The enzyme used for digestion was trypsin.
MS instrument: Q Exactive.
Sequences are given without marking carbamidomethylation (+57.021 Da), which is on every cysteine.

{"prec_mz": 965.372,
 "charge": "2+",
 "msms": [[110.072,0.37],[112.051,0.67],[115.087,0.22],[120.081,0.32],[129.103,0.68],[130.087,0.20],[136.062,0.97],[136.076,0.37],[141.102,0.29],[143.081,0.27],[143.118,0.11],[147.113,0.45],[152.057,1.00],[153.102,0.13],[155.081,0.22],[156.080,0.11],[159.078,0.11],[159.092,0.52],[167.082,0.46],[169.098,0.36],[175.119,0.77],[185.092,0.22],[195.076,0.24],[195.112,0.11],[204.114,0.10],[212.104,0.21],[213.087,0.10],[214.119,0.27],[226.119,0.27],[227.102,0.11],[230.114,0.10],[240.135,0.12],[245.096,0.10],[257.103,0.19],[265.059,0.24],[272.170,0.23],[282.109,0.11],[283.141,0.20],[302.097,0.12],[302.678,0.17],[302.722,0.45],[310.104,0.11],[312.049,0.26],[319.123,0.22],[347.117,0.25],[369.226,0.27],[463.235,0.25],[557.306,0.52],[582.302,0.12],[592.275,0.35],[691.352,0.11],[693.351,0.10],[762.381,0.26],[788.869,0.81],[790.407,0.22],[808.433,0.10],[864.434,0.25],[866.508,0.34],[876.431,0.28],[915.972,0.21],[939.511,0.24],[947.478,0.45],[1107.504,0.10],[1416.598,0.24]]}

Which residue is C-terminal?
The residue is lysine (K).

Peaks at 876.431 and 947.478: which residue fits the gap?
The spacing of 71.047 matches alanine (A), whose residue mass is 71.037.

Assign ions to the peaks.
| m/z | ion |
|---|---|
| 147.113 | y(1) |
| 463.235 | y(4) |
| 592.275 | y(5) |
| 691.352 | y(6) |
| 762.381 | y(7) |
| 876.431 | y(8) |
| 947.478 | y(9) |
| 1107.504 | y(10) |
| 347.117 | b(2) |
| 129.103 | y(1)-H2O |
| 130.087 | y(1)-NH3 |
| 319.123 | a(2) |
| 159.092 | imm W |

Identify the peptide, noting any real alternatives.
WCPS(ph)PDCANAVECGVK, very strong, 99%

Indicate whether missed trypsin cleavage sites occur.
None were missed.

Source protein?
RBR-type E3 ubiquitin transferase (NCU06882, Q7S3H1), residues 228 to 243.

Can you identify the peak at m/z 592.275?
Peak m/z 592.275 -> y(5): the last 5 residues (ECGVK), charge 1+.